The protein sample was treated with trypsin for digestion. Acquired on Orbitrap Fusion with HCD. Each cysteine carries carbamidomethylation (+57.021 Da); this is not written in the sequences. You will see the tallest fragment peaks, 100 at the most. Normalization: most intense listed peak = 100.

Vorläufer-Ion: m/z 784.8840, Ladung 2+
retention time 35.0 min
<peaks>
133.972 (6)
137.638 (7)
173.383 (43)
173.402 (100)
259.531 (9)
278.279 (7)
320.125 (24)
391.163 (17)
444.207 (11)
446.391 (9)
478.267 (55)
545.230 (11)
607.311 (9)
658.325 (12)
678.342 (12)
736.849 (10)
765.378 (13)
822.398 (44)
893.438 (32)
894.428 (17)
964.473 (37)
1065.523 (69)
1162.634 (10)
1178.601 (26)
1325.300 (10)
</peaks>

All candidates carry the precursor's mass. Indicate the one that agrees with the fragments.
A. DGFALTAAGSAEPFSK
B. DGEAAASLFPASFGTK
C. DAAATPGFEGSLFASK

Candidate A. Number of matched b and y ions: 11 for A, 0 for B and 0 for C.

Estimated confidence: almost certain, 99%
Annotation: 320.13: b3, 391.16: b4, 478.27: y4, 607.31: y5, 658.33: b7-H2O, 678.34: y6, 765.38: y7, 822.40: y8, 893.44: y9, 964.47: y10, 1065.52: y11, 1178.60: y12